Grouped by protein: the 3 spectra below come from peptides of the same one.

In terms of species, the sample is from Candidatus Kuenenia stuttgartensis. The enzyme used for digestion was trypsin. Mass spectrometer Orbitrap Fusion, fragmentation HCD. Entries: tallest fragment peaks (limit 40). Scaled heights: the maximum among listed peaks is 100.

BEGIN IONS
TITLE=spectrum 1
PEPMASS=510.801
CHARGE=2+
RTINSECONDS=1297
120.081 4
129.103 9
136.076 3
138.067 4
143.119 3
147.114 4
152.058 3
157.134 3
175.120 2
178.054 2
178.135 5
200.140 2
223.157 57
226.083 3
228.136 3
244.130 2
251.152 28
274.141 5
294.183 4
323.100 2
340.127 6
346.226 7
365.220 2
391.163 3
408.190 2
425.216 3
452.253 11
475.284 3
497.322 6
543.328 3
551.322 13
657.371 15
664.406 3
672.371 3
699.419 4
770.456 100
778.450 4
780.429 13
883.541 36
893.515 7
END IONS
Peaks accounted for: 770.456 y7 | 223.157 a2 | 883.541 y8 | 251.152 b2 | 657.371 y6 | 346.226 b3-H2O | 497.322 internal LNLR | 274.141 y3 | 543.328 y5 | 228.136 internal LN | 200.140 internal LN-CO
Putative peptide: HILNLRPSA
P(correct): 99%

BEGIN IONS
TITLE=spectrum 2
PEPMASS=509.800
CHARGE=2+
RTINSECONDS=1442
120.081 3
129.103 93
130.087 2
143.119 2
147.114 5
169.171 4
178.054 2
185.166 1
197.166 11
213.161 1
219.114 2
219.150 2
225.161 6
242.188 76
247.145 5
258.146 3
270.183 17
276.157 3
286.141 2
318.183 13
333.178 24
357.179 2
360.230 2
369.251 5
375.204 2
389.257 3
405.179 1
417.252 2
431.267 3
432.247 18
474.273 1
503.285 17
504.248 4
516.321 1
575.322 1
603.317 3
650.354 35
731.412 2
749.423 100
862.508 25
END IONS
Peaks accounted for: 749.423 y7 | 129.103 a1 | 242.188 a2 | 650.354 y6 | 862.508 y8 | 333.178 y3 | 432.247 y4 | 270.183 b2 | 503.285 y5 | 318.183 internal VFA | 247.145 internal VF | 147.114 y1 | 369.251 b3 | 431.267 internal IVFA | 120.081 immonium F | 276.157 y2 | 258.146 y2-H2O | 417.252 internal VFAV | 375.204 internal FAVG | 219.114 internal FA | 357.179 internal AVGE | 219.150 internal VF-CO | 731.412 y7-H2O | 130.087 y1-NH3 | 286.141 internal VGE | 360.230 internal IVF | 213.161 internal IV | 185.166 internal IV-CO | 516.321 b4
Putative peptide: [+57.0215]-VIVFAVGEK
P(correct): 85%

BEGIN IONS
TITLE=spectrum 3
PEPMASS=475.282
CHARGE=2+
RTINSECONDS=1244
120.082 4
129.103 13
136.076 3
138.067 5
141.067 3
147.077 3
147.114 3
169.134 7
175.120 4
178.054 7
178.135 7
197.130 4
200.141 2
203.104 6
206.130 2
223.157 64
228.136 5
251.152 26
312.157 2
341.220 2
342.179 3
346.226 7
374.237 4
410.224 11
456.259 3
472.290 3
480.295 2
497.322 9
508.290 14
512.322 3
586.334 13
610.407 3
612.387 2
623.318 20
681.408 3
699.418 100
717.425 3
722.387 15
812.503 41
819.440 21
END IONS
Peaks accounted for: 699.418 y6 | 223.157 a2 | 812.503 y7 | 251.152 b2 | 586.334 y5 | 497.322 internal LNLR | 346.226 b3-H2O | 203.104 y2 | 228.136 y4-NH3(2+) | 374.237 b6(2+) | 472.290 y4 | 681.408 y6-H2O | 342.179 y3-NH3 | 341.220 internal ILN
Putative peptide: HILNLRPS
P(correct): 99%

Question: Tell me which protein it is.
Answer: Large ribosomal subunit protein uL1 (rplA, Q1Q131, Kuenenia stuttgartiensis).

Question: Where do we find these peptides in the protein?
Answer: VIVFAVGEK (75-83), HILNLRPS (195-202), HILNLRPSA (195-203).

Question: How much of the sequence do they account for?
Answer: 8% (18 of 226 residues).